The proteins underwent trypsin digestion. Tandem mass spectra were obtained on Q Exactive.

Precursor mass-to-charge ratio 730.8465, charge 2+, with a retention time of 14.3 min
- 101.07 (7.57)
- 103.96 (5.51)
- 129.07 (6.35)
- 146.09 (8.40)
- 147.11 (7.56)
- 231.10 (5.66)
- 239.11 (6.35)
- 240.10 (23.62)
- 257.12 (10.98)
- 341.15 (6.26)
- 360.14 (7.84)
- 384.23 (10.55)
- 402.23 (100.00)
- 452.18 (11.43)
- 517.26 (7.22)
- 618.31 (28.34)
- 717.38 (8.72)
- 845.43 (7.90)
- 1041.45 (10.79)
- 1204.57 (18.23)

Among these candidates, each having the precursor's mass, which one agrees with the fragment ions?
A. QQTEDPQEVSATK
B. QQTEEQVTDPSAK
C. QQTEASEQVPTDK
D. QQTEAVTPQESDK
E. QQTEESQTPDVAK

QQTEEQVTDPSAK (B). b and y ions matched: 3 for A, 8 for B, 3 for C, 3 for D and 4 for E.

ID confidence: secure, 99%
Fragment annotation: y1 = 147.11 | y4 = 402.23 | y5 = 517.26 | y6 = 618.31 | y7 = 717.38 | y8 = 845.43 | y11 = 1204.57 | b2 = 257.12 | y4-H2O = 384.23 | b2-H2O = 239.11 | b2-NH3 = 240.10 | b3-NH3 = 341.15 | b9-H2O = 1041.45 | a1 = 101.07 | int(TE) = 231.10 | int(TEE) = 360.14